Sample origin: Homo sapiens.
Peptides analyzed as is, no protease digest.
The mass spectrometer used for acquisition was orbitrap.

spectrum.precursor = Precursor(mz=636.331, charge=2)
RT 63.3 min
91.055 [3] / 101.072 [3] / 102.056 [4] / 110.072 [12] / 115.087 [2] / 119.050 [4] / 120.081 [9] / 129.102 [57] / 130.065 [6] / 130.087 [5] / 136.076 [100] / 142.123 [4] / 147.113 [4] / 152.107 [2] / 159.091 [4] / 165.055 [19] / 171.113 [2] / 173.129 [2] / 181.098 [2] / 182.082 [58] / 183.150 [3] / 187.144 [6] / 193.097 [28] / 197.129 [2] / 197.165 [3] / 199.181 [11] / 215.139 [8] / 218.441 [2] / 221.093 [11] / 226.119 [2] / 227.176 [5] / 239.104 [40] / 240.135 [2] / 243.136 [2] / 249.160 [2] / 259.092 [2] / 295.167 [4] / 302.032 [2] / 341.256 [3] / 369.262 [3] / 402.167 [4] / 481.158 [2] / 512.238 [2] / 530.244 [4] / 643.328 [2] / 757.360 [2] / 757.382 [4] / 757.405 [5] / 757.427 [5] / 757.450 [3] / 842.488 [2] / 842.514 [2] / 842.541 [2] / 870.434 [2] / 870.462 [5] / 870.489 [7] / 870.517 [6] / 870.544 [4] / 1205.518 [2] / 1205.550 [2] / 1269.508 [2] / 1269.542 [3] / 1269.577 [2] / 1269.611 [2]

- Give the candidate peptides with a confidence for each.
  KVLGTEELYGY - 0.99

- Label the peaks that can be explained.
  136.076 (imm Y); 182.082 (y1); 239.104 (y2); 221.093 (y2-H2O); 215.139 (internal EL-CO); 870.489 (b8); 757.405 (b7); 102.056 (imm E); 402.167 (y3); 341.256 (b3); 259.092 (internal EE); 171.113 (internal LG); 243.136 (internal EL)

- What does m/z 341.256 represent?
  Identity of m/z 341.256: b3 - the first 3 residues (KVL), charge 1+.

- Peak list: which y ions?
  y1, y2 and y3.

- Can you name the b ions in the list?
  b3, b7 and b8.

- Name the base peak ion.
  m/z 136.076 represents imm Y, namely the immonium ion of tyrosine.